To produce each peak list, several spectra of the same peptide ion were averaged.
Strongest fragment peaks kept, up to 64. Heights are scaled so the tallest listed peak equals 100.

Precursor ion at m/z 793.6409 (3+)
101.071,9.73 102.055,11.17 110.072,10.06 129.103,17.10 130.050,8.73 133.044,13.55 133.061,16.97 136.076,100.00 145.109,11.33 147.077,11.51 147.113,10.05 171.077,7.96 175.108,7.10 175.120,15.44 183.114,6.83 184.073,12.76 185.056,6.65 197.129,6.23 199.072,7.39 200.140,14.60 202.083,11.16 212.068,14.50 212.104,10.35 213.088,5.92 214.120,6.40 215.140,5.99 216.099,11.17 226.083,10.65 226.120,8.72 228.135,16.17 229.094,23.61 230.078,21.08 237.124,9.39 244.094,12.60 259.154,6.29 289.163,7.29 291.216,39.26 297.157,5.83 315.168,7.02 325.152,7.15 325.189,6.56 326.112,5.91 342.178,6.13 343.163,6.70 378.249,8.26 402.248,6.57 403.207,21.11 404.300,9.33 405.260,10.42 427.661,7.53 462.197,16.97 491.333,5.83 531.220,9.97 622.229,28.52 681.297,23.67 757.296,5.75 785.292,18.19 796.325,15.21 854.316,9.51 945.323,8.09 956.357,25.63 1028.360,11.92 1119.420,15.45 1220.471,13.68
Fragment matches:
175.120  y1
289.163  y2
403.207  y3
681.297  y5
796.325  y6
956.357  y7
1119.420  y8
1220.471  y9
462.197  b3
622.229  b4
785.292  b5
945.323  b6
1028.360  b7-H2O
757.296  a5
133.044  imm C(cam)
136.076  imm Y
145.109  intact tag
What it could be:
1. [iTRAQ4plex]-SDDC[Carbamidomethyl]YC[Carbamidomethyl]TLTYC[Carbamidomethyl]DYDNNR (99%)
Elemental formula: C93[13C]3H139N26[15N]O38S3; Calculated monoisotopic mass: 2377.9007 Da; Intensity explained: 42%; Backbone bonds with an ion: 12 of 16

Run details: Origin (species): Plasmodium falciparum. Fragmentation used: HCD.